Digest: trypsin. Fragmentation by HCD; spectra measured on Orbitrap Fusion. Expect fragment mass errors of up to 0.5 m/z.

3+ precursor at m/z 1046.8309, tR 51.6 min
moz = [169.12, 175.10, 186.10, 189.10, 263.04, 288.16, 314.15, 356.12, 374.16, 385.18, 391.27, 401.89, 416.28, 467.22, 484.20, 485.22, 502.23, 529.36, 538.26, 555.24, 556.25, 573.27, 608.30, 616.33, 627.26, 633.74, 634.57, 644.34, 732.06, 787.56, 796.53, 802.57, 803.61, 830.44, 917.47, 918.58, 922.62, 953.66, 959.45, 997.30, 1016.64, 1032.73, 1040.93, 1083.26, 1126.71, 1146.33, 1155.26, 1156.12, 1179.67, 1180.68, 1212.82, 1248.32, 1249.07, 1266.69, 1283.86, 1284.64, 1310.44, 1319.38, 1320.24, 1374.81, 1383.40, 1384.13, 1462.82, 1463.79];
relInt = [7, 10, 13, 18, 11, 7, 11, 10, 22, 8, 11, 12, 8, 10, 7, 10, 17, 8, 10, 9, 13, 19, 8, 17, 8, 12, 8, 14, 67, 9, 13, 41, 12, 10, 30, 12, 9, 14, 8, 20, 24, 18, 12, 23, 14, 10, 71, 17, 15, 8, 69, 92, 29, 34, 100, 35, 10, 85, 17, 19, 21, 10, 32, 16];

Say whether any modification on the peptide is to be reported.
No modifications to list.

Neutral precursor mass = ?
Applying (m/z − 1.00728) × 3 yields 3137.471 Da.

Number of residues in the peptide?
The peptide has 31 residues.

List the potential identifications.
STGQQAAADGSTASNAEEPVSYVDGESLKLR
Probability: 0.99
Alternative assignments: none

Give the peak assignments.
175.10 = y1 | 189.10 = b2 | 288.16 = y2 | 356.12 = b4-H2O | 374.16 = b4 | 401.89 = y7 2+ | 416.28 = y3 | 484.20 = b5-H2O | 485.22 = b5-NH3 | 502.23 = b5 | 529.36 = y4 | 538.26 = b12 2+ | 555.24 = b6-H2O | 556.25 = b6-NH3 | 573.27 = b6 | 616.33 = y5 or a7 | 627.26 = b7-NH3 | 644.34 = b7 | 732.06 = y13 2+ | 796.53 = y14 2+ | 802.57 = y7 | 803.61 = y7 isotope | 830.44 = b9 | 917.47 = y8 | 918.58 = y8 isotope | 922.62 = y27 3+ | 953.66 = y17 2+ | 997.30 = y18 2+ | 1016.64 = y9 | 1032.73 = y19 2+ | 1040.93 = precursor-H2O 3+ | 1083.26 = y20 2+ | 1126.71 = y21 2+ | 1155.26 = y22 2+ | 1179.67 = y10 | 1180.68 = y10 isotope | 1212.82 = y23 2+ | 1248.32 = y24 2+ | 1266.69 = y11 | 1283.86 = y25 2+ | 1319.38 = y26 2+ | 1383.40 = y27 2+ | 1462.82 = y13 | 1463.79 = y13 isotope

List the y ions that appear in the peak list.
y1, y2, y3, y4, y7, y8, y9, y10, y11, y13, y14, y17, y18, y19, y20, y21, y22, y23, y24, y25, y26 and y27.

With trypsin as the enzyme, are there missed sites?
After K29; 1 in total.

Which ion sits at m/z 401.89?
That peak, m/z 401.89, is y7 2+: the last 7 residues (GESLKLR), charge 2+.